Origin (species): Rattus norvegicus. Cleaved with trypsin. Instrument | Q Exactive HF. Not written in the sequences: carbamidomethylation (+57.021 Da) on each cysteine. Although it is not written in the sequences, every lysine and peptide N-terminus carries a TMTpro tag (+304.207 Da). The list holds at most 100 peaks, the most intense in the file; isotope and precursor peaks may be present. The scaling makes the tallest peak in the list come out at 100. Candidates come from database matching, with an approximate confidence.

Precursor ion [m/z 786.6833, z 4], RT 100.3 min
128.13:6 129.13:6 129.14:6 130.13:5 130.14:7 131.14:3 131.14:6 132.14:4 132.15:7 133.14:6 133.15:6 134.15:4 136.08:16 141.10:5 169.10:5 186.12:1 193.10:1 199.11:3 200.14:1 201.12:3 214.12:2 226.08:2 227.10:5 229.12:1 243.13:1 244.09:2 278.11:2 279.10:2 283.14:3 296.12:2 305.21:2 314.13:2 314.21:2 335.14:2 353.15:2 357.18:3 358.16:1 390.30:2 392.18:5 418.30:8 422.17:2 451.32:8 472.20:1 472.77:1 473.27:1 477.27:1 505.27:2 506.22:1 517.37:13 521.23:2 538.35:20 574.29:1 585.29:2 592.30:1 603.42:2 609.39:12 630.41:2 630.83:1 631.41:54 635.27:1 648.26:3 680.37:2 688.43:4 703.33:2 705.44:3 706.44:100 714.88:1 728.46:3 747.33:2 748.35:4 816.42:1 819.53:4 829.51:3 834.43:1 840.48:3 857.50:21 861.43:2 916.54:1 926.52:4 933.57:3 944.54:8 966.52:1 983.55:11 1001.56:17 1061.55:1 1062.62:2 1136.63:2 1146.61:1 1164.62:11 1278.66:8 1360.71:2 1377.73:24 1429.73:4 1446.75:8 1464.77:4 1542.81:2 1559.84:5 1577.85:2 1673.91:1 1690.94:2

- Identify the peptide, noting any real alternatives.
  LVNPESGYNVSLLYDLENLPASK - secure

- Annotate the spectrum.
  128.13: reporter; 129.13: reporter; 129.14: reporter; 130.13: reporter; 130.14: reporter; 131.14: reporter; 131.14: reporter; 132.14: reporter; 132.15: reporter; 133.14: reporter; 133.15: reporter; 134.15: reporter; 136.08: Y immonium; 141.10: int(PA-CO); 169.10: int(PA); 186.12: int(VN-CO); 199.11: int(PE-CO); 201.12: int(SL); 214.12: int(VN); 226.08: int(EN-H2O); 227.10: int(PE); 229.12: int(DL); 243.13: int(LE); 244.09: int(EN); 278.11: int(YN); 279.10: int(YD); 296.12: int(PES-H2O); 305.21: intact tag; 314.13: int(PES); 314.21: int(SLL); 335.14: int(GYN); 357.18: int(LEN); 358.16: int(DLE); 390.30: a(1); 392.18: int(LYD); 418.30: b(1); 422.17: int(SGYN); 451.32: y(1); 472.20: int(DLEN); 477.27: int(SLLY); 505.27: int(LLYD); 517.37: b(2); 538.35: y(2); 603.42: a(3); 609.39: y(3); 631.41: b(3); 648.26: int(PESGYN); 688.43: y(4)-H2O; 706.44: y(4); 728.46: b(4); 819.53: y(5); 829.51: a(5); 840.48: y(12)²⁺; 857.50: b(5); 916.54: y(6)-NH3; 926.52: b(6)-H2O; 933.57: y(6); 944.54: b(6); 983.55: b(7)-H2O; 1001.56: b(7); 1136.63: a(8); 1146.61: b(8)-H2O; 1164.62: b(8); 1278.66: b(9); 1360.71: b(10)-NH3; 1377.73: b(10); 1446.75: b(11)-H2O; 1464.77: b(11); 1559.84: b(12)-H2O; 1577.85: b(12); 1673.91: b(13)-NH3; 1690.94: b(13)